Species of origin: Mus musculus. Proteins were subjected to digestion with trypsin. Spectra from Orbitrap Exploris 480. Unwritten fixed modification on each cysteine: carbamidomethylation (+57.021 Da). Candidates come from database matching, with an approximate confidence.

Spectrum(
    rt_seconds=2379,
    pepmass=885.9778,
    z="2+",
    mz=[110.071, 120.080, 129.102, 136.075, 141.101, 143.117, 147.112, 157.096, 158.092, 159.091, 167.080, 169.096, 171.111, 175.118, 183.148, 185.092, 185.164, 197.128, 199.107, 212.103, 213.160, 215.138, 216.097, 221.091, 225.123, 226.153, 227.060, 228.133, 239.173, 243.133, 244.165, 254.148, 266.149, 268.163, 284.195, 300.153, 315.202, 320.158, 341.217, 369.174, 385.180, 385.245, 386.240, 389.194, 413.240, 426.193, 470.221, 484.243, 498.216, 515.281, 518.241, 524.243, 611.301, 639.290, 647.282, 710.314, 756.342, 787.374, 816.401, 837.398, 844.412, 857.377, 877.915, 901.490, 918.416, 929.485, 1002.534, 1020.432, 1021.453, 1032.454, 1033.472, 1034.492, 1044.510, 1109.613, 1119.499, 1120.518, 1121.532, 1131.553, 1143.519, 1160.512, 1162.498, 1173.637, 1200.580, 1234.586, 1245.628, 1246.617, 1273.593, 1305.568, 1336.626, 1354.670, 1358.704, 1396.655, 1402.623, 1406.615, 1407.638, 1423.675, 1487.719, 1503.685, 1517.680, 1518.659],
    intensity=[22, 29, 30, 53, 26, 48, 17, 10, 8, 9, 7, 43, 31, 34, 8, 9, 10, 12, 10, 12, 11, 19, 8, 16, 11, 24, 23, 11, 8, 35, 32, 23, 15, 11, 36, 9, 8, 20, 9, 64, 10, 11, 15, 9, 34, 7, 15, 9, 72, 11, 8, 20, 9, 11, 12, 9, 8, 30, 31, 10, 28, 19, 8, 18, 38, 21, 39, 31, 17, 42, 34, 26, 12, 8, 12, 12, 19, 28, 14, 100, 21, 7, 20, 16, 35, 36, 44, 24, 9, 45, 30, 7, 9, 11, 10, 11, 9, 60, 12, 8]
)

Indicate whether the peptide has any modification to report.
No, there is none to report.

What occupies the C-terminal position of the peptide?
Residue: lysine (K).

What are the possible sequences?
GILEINETSSVLEAAPK 0.99

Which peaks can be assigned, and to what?
y1-H2O (129.102) | a2 (143.117) | y1 (147.112) | b2 (171.111) | y2-H2O (226.153) | y2 (244.165) | b3 (284.195) | y3 (315.202) | a4 (385.245) | y4 (386.240) | b4 (413.240) | y5 (515.281) | y9 (901.490) | y10 (1002.534) | b10 (1044.510) | y12 (1245.628) | y13 (1358.704)

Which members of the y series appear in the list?
y1, y2, y3, y4, y5, y9, y10, y12 and y13.

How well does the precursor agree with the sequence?
Expected m/z 885.9778; deviation 0.0 ppm.

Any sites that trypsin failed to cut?
Zero.